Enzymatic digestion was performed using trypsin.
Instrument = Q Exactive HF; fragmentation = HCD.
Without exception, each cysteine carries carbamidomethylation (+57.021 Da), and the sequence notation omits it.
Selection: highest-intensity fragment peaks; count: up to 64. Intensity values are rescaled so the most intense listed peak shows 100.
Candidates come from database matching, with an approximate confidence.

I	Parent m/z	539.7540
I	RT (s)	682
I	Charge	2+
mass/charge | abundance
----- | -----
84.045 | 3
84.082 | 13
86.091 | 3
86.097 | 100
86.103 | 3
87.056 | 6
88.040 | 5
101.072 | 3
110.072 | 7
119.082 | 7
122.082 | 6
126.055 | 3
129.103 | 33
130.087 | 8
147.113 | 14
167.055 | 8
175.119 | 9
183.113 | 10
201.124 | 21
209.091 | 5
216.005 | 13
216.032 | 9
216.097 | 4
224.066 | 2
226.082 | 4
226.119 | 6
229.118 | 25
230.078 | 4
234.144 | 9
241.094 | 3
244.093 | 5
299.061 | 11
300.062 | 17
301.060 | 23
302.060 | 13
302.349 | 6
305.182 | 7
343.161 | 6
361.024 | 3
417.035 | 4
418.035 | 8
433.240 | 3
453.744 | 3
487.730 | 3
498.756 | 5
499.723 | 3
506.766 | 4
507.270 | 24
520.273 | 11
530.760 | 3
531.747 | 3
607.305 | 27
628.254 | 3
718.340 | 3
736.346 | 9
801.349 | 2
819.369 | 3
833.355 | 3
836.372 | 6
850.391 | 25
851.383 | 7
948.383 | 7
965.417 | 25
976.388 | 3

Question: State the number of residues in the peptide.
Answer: Number of residues: 10.

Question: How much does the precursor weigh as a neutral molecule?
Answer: It comes to 1077.493 Da, via (m/z − 1.00728) × 2.

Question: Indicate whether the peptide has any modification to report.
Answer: No, nothing to report.

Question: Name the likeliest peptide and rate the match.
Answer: {"IDNESSQASK": "high, 99%"}

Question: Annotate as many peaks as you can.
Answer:
m/z 147.113: y1
m/z 234.144: y2
m/z 305.182: y3
m/z 433.240: y4
m/z 520.273: y5
m/z 607.305: y6
m/z 736.346: y7
m/z 850.391: y8
m/z 965.417: y9
m/z 229.118: b2
m/z 343.161: b3
m/z 129.103: y1-H2O
m/z 130.087: y1-NH3
m/z 718.340: y7-H2O
m/z 948.383: y9-NH3
m/z 628.254: b6-H2O
m/z 201.124: a2
m/z 216.097: int. SQ
m/z 226.082: int. NE-H2O
m/z 230.078: int. DN
m/z 244.093: int. NE
m/z 84.045: immonium E-H2O
m/z 84.082: immonium K-NH3
m/z 86.097: immonium L/I
m/z 87.056: immonium N
m/z 88.040: immonium D
m/z 101.072: immonium Q